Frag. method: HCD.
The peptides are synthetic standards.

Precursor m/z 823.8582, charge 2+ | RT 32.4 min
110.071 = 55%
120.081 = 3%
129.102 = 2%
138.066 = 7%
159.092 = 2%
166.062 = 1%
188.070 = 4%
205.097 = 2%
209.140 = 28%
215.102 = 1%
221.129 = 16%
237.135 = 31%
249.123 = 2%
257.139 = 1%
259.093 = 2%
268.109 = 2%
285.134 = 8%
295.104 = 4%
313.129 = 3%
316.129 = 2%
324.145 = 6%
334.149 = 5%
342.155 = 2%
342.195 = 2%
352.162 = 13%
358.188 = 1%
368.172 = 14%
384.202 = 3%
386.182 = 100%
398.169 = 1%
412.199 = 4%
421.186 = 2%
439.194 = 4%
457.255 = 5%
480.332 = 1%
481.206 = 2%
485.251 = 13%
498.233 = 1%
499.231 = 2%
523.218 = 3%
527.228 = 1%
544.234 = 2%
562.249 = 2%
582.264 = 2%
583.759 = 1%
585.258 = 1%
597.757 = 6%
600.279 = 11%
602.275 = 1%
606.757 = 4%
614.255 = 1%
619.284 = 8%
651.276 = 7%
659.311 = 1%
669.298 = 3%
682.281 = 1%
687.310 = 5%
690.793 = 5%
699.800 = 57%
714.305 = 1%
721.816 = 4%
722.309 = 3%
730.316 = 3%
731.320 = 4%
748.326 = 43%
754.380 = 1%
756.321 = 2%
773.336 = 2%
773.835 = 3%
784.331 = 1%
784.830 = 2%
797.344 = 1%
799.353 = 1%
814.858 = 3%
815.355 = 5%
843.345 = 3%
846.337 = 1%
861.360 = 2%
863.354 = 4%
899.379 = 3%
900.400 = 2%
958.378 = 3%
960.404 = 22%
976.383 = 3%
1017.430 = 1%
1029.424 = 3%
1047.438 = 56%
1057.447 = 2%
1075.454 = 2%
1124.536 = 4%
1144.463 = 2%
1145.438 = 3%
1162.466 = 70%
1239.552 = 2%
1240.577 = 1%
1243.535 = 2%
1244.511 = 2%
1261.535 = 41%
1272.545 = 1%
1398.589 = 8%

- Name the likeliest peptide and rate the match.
  TFHVDSPDEREEW
Confidence: 0.99

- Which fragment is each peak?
  H immonium 110.07 | F immonium 120.08 | W immonium 159.09 | y(1) 205.10 | int(HV-CO) 209.14 | int(VD) 215.10 | a(2) 221.13 | int(HV) 237.14 | b(2) 249.12 | int(FH-CO) 257.14 | int(EE) 259.09 | int(FH) 285.13 | y(2)-H2O 316.13 | int(HVD) 352.16 | a(3) 358.19 | b(3)-H2O 368.17 | int(FHV) 384.20 | b(3) 386.18 | int(HVDS) 439.19 | a(4) 457.26 | b(4) 485.25 | int(PDER) 498.23 | int(FHVD) 499.23 | int(EREE) 544.23 | b(5)-H2O 582.26 | b(5) 600.28 | y(4) 619.28 | a(6) 659.31 | b(6)-H2O 669.30 | b(6) 687.31 | y(11)-H2O++ 690.79 | y(11)++ 699.80 | b(12)++ 721.82 | y(5)-H2O 730.32 | y(5) 748.33 | int(PDEREE) 756.32 | y(12)++ 773.34 | y(12)++ M+1 773.84 | parent-H2O++ 814.86 | parent-H2O++ M+1 815.36 | y(6) 863.35 | y(7) 960.40 | y(8)-H2O 1029.42 | y(8) 1047.44 | y(9)-H2O 1144.46 | y(9)-NH3 1145.44 | y(9) 1162.47 | y(10)-NH3 1244.51 | y(10) 1261.54 | y(11) 1398.59